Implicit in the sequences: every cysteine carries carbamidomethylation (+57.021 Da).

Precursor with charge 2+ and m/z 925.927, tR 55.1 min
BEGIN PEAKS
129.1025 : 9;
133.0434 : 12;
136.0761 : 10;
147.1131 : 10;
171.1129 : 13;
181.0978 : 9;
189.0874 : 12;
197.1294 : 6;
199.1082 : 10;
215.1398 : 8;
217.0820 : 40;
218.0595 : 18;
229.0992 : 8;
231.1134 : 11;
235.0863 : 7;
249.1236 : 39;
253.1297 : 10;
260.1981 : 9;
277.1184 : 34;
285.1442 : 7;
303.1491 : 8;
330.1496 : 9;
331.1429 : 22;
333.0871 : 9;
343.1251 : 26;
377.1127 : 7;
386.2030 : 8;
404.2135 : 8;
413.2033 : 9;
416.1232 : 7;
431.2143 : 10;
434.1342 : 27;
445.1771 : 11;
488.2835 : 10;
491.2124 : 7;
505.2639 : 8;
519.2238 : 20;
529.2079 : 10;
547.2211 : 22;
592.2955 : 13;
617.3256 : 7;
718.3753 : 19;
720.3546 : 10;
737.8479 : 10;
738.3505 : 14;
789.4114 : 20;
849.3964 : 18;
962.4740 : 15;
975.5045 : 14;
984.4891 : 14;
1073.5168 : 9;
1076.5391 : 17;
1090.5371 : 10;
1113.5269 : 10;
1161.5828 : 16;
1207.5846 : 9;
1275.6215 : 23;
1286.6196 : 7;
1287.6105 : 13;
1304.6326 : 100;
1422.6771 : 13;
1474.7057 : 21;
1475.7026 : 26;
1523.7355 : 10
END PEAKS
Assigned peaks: 147.1131 is y1 +K; 260.1981 is y2 +L; 488.2835 is y4 +NN; 617.3256 is y5 +E; 718.3753 is y6 +T; 789.4114 is y7 +A; 1076.5391 is y9 +TW; 1207.5846 is y10 +M; 1304.6326 is y11 +P; 217.0820 is b2 +TD; 377.1127 is b3 +C; 434.1342 is b4 +G; 547.2211 is b5 +L; 129.1025 is y1-H2O; 1286.6196 is y11-H2O; 1287.6105 is y11-NH3; 416.1232 is b4-H2O; 529.2079 is b5-H2O; 189.0874 is a2; 519.2238 is a5; 330.1496 is internal PMT; 331.1429 is internal CGL; 333.0871 is internal DCG; 133.0434 is Imm-C(cam)
Proposed sequence: TDCGLPMTWATENNLK
Confidence in the match: secure
PTMs: only the fixed ones; Calculated mass: 1849.8339 Da; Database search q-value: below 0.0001; Observed mass: 1849.839 Da

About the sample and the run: Protease used: trypsin. The technique used to fragment the peptides was HCD.